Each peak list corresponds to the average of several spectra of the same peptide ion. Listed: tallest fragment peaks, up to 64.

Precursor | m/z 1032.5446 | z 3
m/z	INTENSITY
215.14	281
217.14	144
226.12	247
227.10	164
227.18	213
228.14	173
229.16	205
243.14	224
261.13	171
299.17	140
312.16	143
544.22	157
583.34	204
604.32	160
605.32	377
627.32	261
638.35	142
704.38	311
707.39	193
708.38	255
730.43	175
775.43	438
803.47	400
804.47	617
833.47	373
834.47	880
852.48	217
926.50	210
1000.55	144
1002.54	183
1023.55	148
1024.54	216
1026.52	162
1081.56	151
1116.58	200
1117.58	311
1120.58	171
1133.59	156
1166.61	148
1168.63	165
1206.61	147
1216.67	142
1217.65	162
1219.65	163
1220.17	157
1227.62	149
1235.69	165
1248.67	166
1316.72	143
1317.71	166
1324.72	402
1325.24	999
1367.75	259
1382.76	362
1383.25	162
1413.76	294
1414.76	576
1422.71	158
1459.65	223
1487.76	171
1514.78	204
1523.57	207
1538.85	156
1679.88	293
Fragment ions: 704.38 is y6+; 775.43 is y7+; 1002.54 is y9+; 1116.58 is y10+; 1316.72 is y12+; 1413.76 is y13+; 707.39 is y13++; 1514.78 is y14+; 604.32 is b11++; 1317.71 is y24-NH3++; 312.16 is b3-H2O+; 1026.52 is precursor-H2O+++
Sequence: ESIDPIEAVRPAW[Trp->Kynurenin]LTPTVNNIAADLMVR, highly likely
Modifications: oxidation to kynurenine on W13; Theoretical neutral mass: 3094.6121 Da; Explained intensity: 17%; Taxon: Escherichia coli

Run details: Sample source (organism): Escherichia coli. Ion dissociation was performed by HCD.